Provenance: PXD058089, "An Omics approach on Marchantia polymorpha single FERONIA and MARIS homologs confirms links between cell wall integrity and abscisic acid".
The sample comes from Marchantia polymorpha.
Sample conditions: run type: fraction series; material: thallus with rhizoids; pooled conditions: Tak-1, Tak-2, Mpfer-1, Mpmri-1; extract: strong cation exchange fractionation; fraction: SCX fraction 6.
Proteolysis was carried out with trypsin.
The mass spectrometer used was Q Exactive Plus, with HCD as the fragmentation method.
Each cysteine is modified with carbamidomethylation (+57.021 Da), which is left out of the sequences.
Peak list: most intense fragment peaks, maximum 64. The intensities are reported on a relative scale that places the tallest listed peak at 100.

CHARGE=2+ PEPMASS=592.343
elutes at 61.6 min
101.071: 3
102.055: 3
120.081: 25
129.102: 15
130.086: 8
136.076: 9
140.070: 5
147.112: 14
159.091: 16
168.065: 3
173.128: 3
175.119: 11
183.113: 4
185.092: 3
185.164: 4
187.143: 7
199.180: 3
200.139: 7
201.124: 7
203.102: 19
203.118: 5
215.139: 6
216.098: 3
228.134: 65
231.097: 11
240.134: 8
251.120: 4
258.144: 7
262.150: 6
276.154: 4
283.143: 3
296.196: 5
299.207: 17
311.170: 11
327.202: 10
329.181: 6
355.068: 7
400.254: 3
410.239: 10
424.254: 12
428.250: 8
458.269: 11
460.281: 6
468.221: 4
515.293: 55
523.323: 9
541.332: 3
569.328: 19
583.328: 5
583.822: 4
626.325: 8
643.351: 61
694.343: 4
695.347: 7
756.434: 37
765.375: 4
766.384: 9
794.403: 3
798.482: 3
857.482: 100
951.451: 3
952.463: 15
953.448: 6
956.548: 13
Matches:
- GGLVTIQGPVSR (firm, 99%)
PTMs: none
Chemical formula: C51H90N16O16
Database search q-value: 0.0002
Stretches of unproven order: G1-L3, P9-V10
Assigned peaks:
Imm-Q: 101.071
internal VT-CO: 173.128
y1: 175.119
internal VT-H2O: 183.113
internal TI-CO: 187.143
a3: 200.139
internal VT: 201.124
internal TI: 215.139
b3: 228.134
y2: 262.150
a4: 299.207
b4: 327.202
a5: 400.254
b5-H2O: 410.239
b5: 428.250
y4: 458.269
y5: 515.293
b6-H2O: 523.323
b6: 541.332
y6-NH3: 626.325
y6: 643.351
y7: 756.434
y8: 857.482
y9: 956.548